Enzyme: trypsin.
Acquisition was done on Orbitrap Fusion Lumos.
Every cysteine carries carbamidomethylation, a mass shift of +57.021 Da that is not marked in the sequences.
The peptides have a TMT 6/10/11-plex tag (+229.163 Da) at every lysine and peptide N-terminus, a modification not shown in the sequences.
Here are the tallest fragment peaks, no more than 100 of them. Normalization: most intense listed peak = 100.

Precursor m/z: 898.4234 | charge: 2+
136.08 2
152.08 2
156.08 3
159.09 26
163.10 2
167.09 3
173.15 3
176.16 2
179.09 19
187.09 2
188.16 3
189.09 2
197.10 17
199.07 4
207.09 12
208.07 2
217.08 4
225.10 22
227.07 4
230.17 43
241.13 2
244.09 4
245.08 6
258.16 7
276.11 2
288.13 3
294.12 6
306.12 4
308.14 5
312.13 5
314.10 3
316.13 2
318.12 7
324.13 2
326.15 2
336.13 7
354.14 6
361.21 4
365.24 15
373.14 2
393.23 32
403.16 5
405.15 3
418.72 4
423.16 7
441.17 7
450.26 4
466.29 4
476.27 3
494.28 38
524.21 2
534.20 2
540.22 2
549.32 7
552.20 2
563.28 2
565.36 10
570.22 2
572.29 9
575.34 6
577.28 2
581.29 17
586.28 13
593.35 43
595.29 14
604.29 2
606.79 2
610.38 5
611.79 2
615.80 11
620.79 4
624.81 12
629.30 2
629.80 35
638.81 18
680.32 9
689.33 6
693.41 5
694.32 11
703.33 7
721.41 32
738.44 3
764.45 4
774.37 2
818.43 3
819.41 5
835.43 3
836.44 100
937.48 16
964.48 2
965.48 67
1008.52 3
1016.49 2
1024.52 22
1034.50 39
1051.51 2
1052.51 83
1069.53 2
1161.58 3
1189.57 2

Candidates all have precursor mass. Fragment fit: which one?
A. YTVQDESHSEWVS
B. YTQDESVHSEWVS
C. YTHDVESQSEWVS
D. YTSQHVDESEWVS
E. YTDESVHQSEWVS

Candidate A. b and y ions that find a matching peak: 11 for A, 7 for B, 6 for C, 6 for D and 6 for E.

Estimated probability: 0.99
Labelled peaks: Y immonium = 136.08, W immonium = 159.09, int(ES-CO) = 189.09, int(SH-CO) = 197.10, int(ES-H2O) = 199.07, int(SH-H2O) = 207.09, int(ES) = 217.08, int(SH) = 225.10, int(DE-H2O) = 227.07, intact tag = 230.17, int(QD) = 244.09, int(DE) = 245.08, int(EW-CO) = 288.13, int(SHS-H2O) = 294.12, int(SHS) = 312.13, int(EW) = 316.13, int(ESH-H2O) = 336.13, int(ESH) = 354.14, a1 = 365.24, int(QDE) = 373.14, b1 = 393.23, int(SEW) = 403.16, int(ESHS) = 441.17, a2 = 466.29, b2-H2O = 476.27, b2 = 494.28, int(HSEW) = 540.22, a3 = 565.36, b3-H2O = 575.34, b8-H2O++ = 586.28, b3 = 593.35, b8++ = 595.29, b9-H2O++ = 629.80, b9++ = 638.81, a4 = 693.41, b10-H2O++ = 694.32, b10++ = 703.33, b4 = 721.41, b5-H2O = 818.43, b5-NH3 = 819.41, b5 = 836.44, a6 = 937.48, b6 = 965.48, a7 = 1024.52, b7-H2O = 1034.50, b7 = 1052.51, a8 = 1161.58, b8 = 1189.57